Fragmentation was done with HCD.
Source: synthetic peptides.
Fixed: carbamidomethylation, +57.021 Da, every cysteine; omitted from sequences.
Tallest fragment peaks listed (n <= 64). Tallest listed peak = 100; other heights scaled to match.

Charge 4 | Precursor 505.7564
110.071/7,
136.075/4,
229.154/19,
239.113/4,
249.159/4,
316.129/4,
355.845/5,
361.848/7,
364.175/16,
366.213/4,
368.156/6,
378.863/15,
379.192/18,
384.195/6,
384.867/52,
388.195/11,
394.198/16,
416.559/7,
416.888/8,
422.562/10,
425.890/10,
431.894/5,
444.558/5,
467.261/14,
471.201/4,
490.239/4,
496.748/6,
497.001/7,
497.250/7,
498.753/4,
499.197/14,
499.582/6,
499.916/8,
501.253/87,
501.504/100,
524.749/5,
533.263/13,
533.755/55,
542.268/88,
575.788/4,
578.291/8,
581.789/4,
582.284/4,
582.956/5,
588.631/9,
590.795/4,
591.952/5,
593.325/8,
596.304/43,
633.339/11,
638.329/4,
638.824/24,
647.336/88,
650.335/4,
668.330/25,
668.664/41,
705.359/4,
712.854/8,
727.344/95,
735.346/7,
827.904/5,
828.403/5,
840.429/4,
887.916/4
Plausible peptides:
- QQARPSRGDSPIMETHPL | 99%
Calculated mass: 2018.9956 Da | Bonds covered: 9 of 17 | Neutral mass: 2018.996 Da
Annotated peaks: 110.071 is Imm-H; 229.154 is y2; 239.113 is b2-H2O; 361.848 is b10+++; 364.175 is y6++; 366.213 is y3; 368.156 is internal ETH; 394.198 is b11+++; 431.894 is b12+++; 467.261 is y4; 490.239 is b9-NH3++; 498.753 is b9++; 499.197 is internal METH; 501.253 is p-H2O++++; 501.504 is p-NH3++++; 533.263 is b10-H2O++; 533.755 is b10-NH3++; 542.268 is b10++; 578.291 is y5-H2O; 581.789 is b11-H2O++; 582.284 is b11-NH3++; 588.631 is y16+++; 590.795 is b11++; 596.304 is y5; 638.329 is b12-H2O++; 638.824 is b12-NH3++; 647.336 is b12++; 650.335 is b6-H2O; 712.854 is b13++; 727.344 is y6; 827.904 is b15++; 828.403 is b15++ 13C; 840.429 is y7; 887.916 is b16-NH3++